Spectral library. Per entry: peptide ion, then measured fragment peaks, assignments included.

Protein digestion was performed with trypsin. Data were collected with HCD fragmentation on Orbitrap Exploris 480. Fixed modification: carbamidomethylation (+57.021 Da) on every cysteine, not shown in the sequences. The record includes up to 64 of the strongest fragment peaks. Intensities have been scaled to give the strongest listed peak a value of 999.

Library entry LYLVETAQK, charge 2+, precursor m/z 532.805
249.160 (999) a2, 136.076 (885) imm. Y, 788.451 (822) y7, 277.155 (515) b2, 675.367 (479) y6, 576.299 (310) y5, 185.165 (269) internal LV-CO, 129.102 (228) y1-H2O,
147.113 (202) y1, 951.516 (174) y8, 159.092 (171), 676.361 (160), 447.256 (157) y4, 193.097 (156), 175.119 (151), 110.071 (149),
120.081 (144), 255.145 (132), 213.160 (128) internal LV, 488.314 (110), 130.086 (110) y1-NH3, 847.404 (102), 346.208 (98) y3, 556.825 (97),
375.235 (96), 143.118 (93), 275.171 (85) y2, 129.066 (83), 101.071 (82) imm. Q, 333.192 (82), 215.139 (74), 627.313 (72),
853.479 (72), 390.239 (68) b3, 258.145 (67) y2-NH3, 814.479 (63), 165.069 (62), 254.077 (60), 662.831 (60), 199.181 (58),
558.289 (55) y5-H2O, 184.072 (54), 272.172 (52), 197.128 (51), 171.113 (51), 260.196 (49), 257.161 (47) y2-H2O, 651.383 (46),
243.134 (45), 276.101 (42), 584.389 (41), 130.065 (40), 480.262 (39), 240.134 (38), 680.379 (38), 790.433 (38) b7,
102.055 (38) imm. E, 570.291 (37), 463.261 (36), 253.093 (35), 538.298 (35), 207.113 (35), 157.134 (34), 606.359 (34)
Reliability: 0.99

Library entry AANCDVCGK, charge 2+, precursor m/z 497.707
110.071 (999), 115.087 (920) a2, 209.103 (812), 785.426 (747), 852.334 (659) y7, 143.082 (641) b2, 738.291 (621) y6, 364.166 (566) y3,
856.464 (556), 578.261 (489) y5, 272.172 (372), 204.134 (368) y2, 463.233 (359) y4, 129.102 (322) y1-H2O, 181.108 (311), 175.119 (291),
835.307 (283) y7-NH3, 657.370 (281), 558.299 (260), 487.263 (231), 314.011 (201), 319.151 (190), 725.357 (189), 426.671 (182) y7^2+,
147.113 (172) y1, 252.036 (169), 132.077 (159), 369.649 (152) y6^2+, 210.025 (147), 275.081 (132), 364.139 (128), 337.162 (128),
257.125 (122) b3, 186.087 (112), 748.275 (107), 385.255 (105), 469.325 (103), 436.230 (103), 906.347 (102) y8-NH3, 923.373 (97) y8,
507.268 (88), 390.109 (86) internal NCD, 279.029 (80), 313.958 (79), 934.339 (79), 136.076 (76), 133.043 (73) imm. C(cam), 515.288 (73),
130.086 (73) y1-NH3, 479.748 (73), 192.014 (72), 768.402 (71), 470.236 (71), 143.118 (70), 158.092 (63), 489.175 (61) internal NCDV,
274.151 (59), 102.055 (58), 375.133 (56) internal CDV, 138.066 (56), 193.000 (54), 478.114 (54), 863.301 (54), 353.109 (53)
Reliability: 0.99

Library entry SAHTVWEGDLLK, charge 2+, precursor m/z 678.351
110.071 (999) imm. H, 761.440 (927), 1060.567 (837) y9, 860.450 (700) y7, 599.316 (677) y10^2+, 590.311 (668) y10-H2O^2+, 296.135 (649) b3, 147.113 (604) y1,
959.519 (598) y8, 669.346 (529) parent-H2O^2+, 662.372 (487), 187.144 (438), 215.139 (427), 129.102 (425) y1-H2O, 397.183 (412) b4, 975.572 (401),
983.421 (329) b9, 862.488 (320), 478.241 (309) b5-H2O, 130.086 (262) y1-NH3, 278.125 (262) b3-H2O, 260.197 (251) y2, 545.329 (224) y5, 239.114 (221) internal HT,
1096.505 (216) b10, 379.172 (214) b4-H2O, 373.281 (203) y3, 549.288 (199), 496.251 (198) b5, 674.372 (181) y6, 296.197 (172), 197.128 (165),
646.343 (161), 120.081 (140), 173.128 (128) internal TV-CO, 479.283 (122), 136.076 (120), 811.373 (114) b7, 201.123 (106) internal TV, 965.410 (100) b9-H2O,
1078.494 (93) b10-H2O, 529.278 (92), 142.123 (92), 185.165 (89), 682.329 (87) b6, 169.133 (86), 244.165 (82), 175.119 (81),
938.434 (79), 872.472 (76), 1057.556 (76), 488.290 (76), 131.081 (71) a2, 1209.593 (70) b11, 434.261 (69), 249.123 (68),
138.066 (65), 1068.516 (64) a10, 381.222 (63), 221.128 (61), 492.214 (59) b9^2+, 159.076 (58) b2, 825.349 (58), 101.071 (57)
Reliability: 0.99